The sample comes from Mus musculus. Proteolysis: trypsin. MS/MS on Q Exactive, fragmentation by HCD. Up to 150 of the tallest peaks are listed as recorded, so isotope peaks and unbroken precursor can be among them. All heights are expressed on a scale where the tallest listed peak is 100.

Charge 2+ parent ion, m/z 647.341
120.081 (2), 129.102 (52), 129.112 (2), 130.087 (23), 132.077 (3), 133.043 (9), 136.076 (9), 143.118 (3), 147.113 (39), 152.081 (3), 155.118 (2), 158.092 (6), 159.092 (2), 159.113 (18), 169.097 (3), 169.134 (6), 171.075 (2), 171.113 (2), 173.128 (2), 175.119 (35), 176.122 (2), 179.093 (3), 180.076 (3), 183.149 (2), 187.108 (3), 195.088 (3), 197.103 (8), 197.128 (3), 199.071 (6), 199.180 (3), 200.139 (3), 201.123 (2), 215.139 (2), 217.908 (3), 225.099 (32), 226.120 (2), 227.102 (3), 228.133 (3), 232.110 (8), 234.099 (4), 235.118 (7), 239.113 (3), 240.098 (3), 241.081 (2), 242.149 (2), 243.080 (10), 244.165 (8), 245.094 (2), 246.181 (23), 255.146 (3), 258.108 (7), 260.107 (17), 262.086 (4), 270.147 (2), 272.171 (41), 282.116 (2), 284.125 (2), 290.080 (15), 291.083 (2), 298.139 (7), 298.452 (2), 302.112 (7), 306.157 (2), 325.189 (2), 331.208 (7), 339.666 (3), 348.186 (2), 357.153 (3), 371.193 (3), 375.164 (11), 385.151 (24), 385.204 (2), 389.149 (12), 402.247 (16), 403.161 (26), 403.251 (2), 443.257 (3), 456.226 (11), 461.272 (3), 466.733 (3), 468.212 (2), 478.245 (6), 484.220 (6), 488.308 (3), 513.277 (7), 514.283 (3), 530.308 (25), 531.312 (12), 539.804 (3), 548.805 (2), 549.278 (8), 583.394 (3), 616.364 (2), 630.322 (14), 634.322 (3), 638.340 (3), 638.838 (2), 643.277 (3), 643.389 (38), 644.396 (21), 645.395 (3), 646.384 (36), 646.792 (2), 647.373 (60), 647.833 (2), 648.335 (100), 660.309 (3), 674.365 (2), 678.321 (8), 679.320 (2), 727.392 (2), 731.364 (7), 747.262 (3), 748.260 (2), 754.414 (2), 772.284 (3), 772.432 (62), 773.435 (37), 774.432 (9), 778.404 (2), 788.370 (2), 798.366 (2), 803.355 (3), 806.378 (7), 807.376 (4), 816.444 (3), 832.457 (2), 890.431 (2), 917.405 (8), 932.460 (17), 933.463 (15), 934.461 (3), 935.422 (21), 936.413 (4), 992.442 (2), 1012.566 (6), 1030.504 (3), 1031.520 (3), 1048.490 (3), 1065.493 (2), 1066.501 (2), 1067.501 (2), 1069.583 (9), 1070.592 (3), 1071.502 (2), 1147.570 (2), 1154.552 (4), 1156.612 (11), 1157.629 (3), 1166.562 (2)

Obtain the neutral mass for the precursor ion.
1292.667 Da [(m/z − 1.00728) × 2].

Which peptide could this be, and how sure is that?
HSGPVAEQEIVK
How sure: confident
Next best: none close

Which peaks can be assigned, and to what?
147.11 = y1 | 246.18 = y2 | 488.31 = y4 | 616.36 = y5 | 816.44 = y7 | 1012.57 = y9 | 1069.58 = y10 | 1156.61 = y11 | 225.10 = b2 | 282.12 = b3 | 478.25 = b5 | 549.28 = b6 | 678.32 = b7 | 339.67 = b7++ | 806.38 = b8 | 935.42 = b9 | 468.21 = b9++ | 1147.57 = b11 | 129.10 = y1-H2O | 130.09 = y1-NH3 | 727.39 = y6-H2O | 660.31 = b7-H2O | 788.37 = b8-H2O | 917.41 = b9-H2O | 1030.50 = b10-H2O | 197.10 = a2 | 638.34 = precursor-H2O++ | 325.19 = internal GPVA | 371.19 = internal QEI | 638.84 = precursor-H2O++ iso1 | 679.32 = b7 iso1 | 807.38 = b8 iso1 | 1070.59 = y10 iso1

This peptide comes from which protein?
Indolethylamine N-methyltransferase (Inmt, P40936), residues 29 to 40.

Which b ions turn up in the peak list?
b2, b3, b5, b6, b7, b8, b9 and b11.